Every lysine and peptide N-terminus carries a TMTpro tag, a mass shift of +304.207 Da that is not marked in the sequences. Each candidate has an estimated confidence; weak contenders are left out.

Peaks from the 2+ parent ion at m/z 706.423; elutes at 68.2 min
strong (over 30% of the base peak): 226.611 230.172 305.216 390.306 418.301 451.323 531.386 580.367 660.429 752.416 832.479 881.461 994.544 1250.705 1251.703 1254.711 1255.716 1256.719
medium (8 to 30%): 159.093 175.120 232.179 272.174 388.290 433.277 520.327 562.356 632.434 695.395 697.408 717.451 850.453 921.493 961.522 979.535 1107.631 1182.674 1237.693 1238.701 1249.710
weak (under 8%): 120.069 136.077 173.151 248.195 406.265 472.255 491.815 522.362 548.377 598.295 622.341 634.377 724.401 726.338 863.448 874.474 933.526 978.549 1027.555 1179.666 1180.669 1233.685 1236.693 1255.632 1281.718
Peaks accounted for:
451.323 → y(1)+ +K
580.367 → y(2)+ +E
695.395 → y(3)+ +D
752.416 → y(4)+ +G
881.461 → y(5)+ +E
994.544 → y(6)+ +L
418.301 → b(1)+ +L
531.386 → b(2)+ +L
660.429 → b(3)+ +E
717.451 → b(4)+ +G
832.479 → b(5)+ +D
961.522 → b(6)+ +E
562.356 → y(2)-H2O+
863.448 → y(5)-H2O+
390.306 → a(1)+
632.434 → a(3)+
933.526 → a(6)+
305.216 → whole tag
Matches:
- LLEGDEK | 99%
Modifications: only the fixed ones
Calculated monoisotopic mass: 1410.8215 Da
Explained intensity: 45%
Bond coverage: 6 of 6
Protein match: Receptor tyrosine-protein kinase erbB-4 (Erbb4, Q61527)
Observed mass: 1410.831 Da
Stretches of unproven order: none

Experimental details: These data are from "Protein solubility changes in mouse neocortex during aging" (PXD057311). In terms of species, the sample is from Mus musculus. The study examines how protein solubility changes in mouse neocortex during aging, profiling the insoluble proteome (insolubilome) as a readout of proteostasis. Neocortex tissue fractions from mice of different ages were labelled with 18-plex TMT, pooled and fractionated, so every run contains all conditions. Experimental condition: run type: fraction series; material: neocortex; fraction: basic pH fraction 64. The peptides come from proteins digested with trypsin. Data were collected with HCD fragmentation on Orbitrap Exploris 480.